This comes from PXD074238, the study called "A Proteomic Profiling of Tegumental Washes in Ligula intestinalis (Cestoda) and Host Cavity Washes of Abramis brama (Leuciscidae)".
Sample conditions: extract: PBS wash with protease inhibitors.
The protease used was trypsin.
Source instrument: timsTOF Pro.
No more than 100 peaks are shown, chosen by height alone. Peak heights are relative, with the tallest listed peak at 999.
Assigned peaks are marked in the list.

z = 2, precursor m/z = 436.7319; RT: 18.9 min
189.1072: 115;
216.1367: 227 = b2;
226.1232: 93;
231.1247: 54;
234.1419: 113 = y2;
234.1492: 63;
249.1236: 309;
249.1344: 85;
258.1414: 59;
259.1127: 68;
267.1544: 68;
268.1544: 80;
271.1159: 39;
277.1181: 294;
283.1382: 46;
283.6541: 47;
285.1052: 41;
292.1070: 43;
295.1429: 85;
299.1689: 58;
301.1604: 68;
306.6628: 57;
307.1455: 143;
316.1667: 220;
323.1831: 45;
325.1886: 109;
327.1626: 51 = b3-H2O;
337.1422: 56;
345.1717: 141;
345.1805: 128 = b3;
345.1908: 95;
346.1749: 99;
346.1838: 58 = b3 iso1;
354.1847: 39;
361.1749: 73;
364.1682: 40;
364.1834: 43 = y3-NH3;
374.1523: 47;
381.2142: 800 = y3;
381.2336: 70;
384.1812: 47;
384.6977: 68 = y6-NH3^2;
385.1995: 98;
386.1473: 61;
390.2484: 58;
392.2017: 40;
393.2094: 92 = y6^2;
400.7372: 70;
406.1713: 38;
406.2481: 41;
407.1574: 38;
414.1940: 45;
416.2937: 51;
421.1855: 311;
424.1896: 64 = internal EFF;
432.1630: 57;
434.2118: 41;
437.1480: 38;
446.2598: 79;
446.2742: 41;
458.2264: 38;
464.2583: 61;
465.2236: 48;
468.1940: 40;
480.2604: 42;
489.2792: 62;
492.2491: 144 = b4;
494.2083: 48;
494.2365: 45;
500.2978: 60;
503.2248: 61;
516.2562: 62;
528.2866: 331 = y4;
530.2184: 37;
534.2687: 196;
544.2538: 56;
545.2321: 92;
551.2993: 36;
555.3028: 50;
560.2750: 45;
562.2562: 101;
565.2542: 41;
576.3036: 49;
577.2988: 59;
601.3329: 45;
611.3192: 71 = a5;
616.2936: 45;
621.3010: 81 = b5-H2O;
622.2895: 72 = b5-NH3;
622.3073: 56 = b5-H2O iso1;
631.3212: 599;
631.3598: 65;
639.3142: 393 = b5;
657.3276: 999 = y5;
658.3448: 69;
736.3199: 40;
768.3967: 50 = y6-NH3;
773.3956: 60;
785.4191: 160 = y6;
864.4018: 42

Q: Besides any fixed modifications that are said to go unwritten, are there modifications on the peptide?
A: No modifications to list.

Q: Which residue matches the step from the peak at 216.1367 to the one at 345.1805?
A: Taking the difference yields 129.0438, in agreement with glutamate (E), residue mass 129.0426.

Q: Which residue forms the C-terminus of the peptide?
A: K, lysine.

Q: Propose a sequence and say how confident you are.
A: SKEFFSK, probability 0.95